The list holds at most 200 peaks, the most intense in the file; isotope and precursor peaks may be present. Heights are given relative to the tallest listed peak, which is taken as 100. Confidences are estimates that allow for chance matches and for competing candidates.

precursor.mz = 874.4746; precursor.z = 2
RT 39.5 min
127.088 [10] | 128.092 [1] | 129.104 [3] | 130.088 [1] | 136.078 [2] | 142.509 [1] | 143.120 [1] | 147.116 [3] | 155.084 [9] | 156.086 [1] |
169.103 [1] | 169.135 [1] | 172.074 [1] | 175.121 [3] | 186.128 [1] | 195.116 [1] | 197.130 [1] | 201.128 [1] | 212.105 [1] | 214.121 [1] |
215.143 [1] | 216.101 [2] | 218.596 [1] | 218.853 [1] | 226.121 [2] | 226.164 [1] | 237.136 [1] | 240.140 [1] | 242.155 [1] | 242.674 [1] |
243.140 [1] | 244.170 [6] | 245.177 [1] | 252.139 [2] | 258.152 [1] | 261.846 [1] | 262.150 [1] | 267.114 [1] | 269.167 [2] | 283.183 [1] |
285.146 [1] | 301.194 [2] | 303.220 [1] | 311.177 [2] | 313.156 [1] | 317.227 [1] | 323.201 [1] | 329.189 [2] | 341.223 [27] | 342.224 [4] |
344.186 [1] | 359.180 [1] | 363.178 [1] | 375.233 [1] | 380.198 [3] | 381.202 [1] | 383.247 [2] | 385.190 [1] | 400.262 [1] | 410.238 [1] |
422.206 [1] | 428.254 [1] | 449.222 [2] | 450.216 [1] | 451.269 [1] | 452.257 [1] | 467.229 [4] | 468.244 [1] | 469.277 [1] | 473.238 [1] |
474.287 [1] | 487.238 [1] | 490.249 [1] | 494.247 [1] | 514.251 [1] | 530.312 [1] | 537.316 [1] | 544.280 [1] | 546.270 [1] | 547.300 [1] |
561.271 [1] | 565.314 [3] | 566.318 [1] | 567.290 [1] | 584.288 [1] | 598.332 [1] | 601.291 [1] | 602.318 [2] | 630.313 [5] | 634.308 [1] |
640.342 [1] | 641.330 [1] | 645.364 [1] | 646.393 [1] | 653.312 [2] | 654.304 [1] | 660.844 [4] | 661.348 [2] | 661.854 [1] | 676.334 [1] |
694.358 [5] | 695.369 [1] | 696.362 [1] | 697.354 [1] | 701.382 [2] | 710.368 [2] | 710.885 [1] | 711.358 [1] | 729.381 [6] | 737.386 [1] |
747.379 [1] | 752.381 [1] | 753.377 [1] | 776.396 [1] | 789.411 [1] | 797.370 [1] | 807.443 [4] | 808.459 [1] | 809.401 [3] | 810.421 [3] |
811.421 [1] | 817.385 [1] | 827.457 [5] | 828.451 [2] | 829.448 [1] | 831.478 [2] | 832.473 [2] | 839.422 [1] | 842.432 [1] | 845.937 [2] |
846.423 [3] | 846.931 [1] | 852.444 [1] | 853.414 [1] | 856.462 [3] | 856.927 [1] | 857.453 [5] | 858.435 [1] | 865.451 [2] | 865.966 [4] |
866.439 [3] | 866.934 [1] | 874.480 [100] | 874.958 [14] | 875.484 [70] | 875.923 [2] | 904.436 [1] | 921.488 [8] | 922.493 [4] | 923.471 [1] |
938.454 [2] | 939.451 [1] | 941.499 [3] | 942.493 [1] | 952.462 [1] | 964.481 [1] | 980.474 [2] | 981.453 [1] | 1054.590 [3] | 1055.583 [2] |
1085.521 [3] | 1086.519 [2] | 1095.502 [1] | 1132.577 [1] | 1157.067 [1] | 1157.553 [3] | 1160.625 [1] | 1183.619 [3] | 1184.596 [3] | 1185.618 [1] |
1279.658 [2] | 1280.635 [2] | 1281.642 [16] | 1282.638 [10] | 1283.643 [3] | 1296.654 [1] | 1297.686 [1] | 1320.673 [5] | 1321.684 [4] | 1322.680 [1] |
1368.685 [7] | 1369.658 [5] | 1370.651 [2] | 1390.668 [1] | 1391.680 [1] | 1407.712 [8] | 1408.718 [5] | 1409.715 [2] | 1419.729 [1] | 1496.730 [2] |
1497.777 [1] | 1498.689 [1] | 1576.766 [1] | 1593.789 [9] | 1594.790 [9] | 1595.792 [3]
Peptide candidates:
1. AGSIVHELNPNFQPPK (prob. 99%)
Mods: none
Explained intensity: 26%
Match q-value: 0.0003
Measured neutral mass: 1746.935 Da
Peptide ends: one end was not made by the enzyme
Assignments: {"129.10": "y1-18", "130.09": "y1-17", "147.12": "y1", "216.10": "b3", "244.17": "y2", "311.18": "b4-18", "329.19": "b4", "341.22": "y3", "342.22": "y3 iso1", "380.20": "int(HEL)", "381.20": "int(HEL) iso1", "400.26": "a5", "410.24": "b5-18", "428.25": "b5", "451.27": "y4-18", "452.26": "y4-17", "469.28": "y4", "487.24": "int(PNFQ)", "537.32": "a6", "547.30": "b6-18", "565.31": "b6", "566.32": "b6 iso1", "584.29": "int(PNFQP)", "640.34": "b12^2", "660.84": "y11^2", "661.35": "y11^2 iso1", "661.85": "y11^2 iso2", "676.33": "b7-18", "694.36": "b7", "701.38": "y12-18^2", "710.37": "y12^2", "807.44": "b8", "810.42": "y14^2", "827.46": "y7", "865.45": "prec-18^2", "865.97": "prec-17^2", "921.49": "b9", "922.49": "b9 iso1", "941.50": "y8", "1054.59": "y9", "1132.58": "b11", "1183.62": "y10", "1279.66": "b12", "1320.67": "y11", "1321.68": "y11 iso1", "1322.68": "y11 iso2", "1390.67": "b13-17", "1391.68": "b13-17 iso1", "1407.71": "b13", "1408.72": "b13 iso1", "1409.72": "b13 iso2", "1419.73": "y12"}

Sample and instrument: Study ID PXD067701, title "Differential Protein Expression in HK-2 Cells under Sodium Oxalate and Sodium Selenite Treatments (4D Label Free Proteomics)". This one is from Homo sapiens. Recorded for this sample: strain: HK-2; material: cells; treatment: sodium oxalate. Proteolysis was carried out with trypsin. Precursors were fragmented using HCD; instrument: Q Exactive.